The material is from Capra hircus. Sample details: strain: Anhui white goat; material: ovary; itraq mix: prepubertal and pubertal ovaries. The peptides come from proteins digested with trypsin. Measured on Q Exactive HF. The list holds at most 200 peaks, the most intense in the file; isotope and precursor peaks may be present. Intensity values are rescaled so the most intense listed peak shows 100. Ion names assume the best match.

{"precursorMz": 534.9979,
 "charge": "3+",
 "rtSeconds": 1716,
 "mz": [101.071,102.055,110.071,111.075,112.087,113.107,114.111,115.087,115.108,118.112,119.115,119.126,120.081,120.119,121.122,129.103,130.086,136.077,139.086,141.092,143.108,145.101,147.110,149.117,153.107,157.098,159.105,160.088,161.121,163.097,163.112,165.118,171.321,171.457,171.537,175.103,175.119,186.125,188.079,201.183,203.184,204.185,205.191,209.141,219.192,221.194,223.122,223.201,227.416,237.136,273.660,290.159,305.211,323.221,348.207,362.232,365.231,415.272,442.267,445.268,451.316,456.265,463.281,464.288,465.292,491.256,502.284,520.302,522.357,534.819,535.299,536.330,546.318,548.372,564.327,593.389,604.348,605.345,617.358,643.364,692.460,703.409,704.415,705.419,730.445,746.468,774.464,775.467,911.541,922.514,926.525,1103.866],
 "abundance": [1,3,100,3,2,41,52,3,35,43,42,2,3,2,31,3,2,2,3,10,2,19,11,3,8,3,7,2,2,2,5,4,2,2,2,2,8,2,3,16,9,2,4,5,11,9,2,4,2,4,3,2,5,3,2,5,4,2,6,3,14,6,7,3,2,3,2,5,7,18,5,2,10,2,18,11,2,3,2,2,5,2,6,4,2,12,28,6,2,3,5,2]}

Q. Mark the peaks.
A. 451.316 y1 +K(itraq8), 522.357 y2 +A, 593.389 y3 +A, 692.460 y4 +V, 362.232 b1 +(itraq8)-G, 463.281 b2 +T, 564.327 b3 +T, 774.464 b5 +PL, 456.265 b6(2+) +H, 445.268 b2-H2O, 546.318 b3-H2O, 643.364 b4-H2O, 746.468 a5, 209.141 int HV-CO, 237.136 int HV, 110.071 H immonium, 305.211 whole tag, 113.107 tag reporter, 114.111 tag reporter, 115.108 tag reporter, 118.112 tag reporter, 119.115 tag reporter, 120.119 tag reporter, 121.122 tag reporter, 111.075 H immonium iso1, 464.288 b2 iso1, 775.467 b5 iso1

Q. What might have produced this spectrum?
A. (itraq8)-GTTPLHVAAK(itraq8)
Chance of being right: 99%
Alternative assignments: n/a

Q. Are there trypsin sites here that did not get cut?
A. Count: 0.

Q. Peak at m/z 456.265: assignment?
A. Ion b6(2+) is the peak at m/z 456.265: the first 6 residues (GTTPLH), charge 2+.

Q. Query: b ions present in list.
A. b1, b2, b3, b5 and b6.

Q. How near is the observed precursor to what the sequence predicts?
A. The error is +0.3 ppm, given a calculated m/z of 534.9978.